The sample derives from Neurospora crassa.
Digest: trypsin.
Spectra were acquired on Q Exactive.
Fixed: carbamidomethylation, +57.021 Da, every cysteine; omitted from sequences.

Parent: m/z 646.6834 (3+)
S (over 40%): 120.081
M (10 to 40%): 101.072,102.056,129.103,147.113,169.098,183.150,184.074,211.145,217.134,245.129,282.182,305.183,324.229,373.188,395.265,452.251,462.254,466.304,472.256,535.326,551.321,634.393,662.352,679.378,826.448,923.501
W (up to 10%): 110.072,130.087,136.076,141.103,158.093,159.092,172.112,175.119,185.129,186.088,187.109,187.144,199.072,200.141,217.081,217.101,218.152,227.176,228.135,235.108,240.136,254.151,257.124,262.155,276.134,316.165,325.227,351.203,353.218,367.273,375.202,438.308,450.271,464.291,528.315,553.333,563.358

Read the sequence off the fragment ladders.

The neutral mass is 1937.028 Da for the 3+ precursor at m/z 646.6834.

y-ion series, C-terminus onward, starting at 19.018 (water plus a proton):
y1 147.113: +128.095 = K
y2 218.152: +71.039 = A
y3 305.183: +87.031 = S
y4 452.251: +147.068 = F
y5 551.321: +99.070 = V
y6 679.378: +128.057 = Q
y7 826.448: +147.070 = F
y8 923.501: +97.053 = P
End of the y ladder to MH+: 1014.53 = a gap of unknown composition

b ions in order from the N-terminus, measured from a proton (1.007):
b2 169.098: +168.091 = maybe A + P; order not shown
b3 282.182: +113.084 = L/I
b4 395.265: +113.083 = L/I
b5 466.304: +71.039 = A
b6 553.333: +87.029 = S

Given the precursor mass, the b ion at 553.333 and the y ion at 923.501 break bonds that are 462.21 apart: a gap of unknown composition

Sequence with mass gaps: (168.091 Da)LLAS(462.21 Da)PFQVFSAK. Mass does not tell L from I, so L stands for either.

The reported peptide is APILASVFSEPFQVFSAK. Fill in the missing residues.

- AP: calculated 168.090, observed 168.091
- VFSE: calculated 462.211, observed 462.21
Whole peptide: calculated 1937.030 Da, measured 1937.028.

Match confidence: 99%
Peaks accounted for:
147.113,y1
218.152,y2
305.183,y3
452.251,y4
551.321,y5
679.378,y6
826.448,y7
923.501,y8
462.254,y8++
169.098,b2
282.182,b3
395.265,b4
466.304,b5
553.333,b6
129.103,y1-H2O
130.087,y1-NH3
200.141,y2-H2O
662.352,y6-NH3
535.326,b6-H2O
634.393,b7-H2O
141.103,a2
367.273,a4
438.308,a5
183.150,int. PI-CO
185.129,int. LA
187.109,int. SV
199.072,int. SE-H2O
211.145,int. PI
217.081,int. SE
217.134,int. PF-CO
227.176,int. IL
228.135,int. QV
235.108,int. FS
245.129,int. PF
276.134,int. FQ
324.229,int. PIL
373.188,int. PFQ
375.202,int. FQV
472.256,int. PFQV
101.072,Imm-Q
102.056,Imm-E
120.081,Imm-F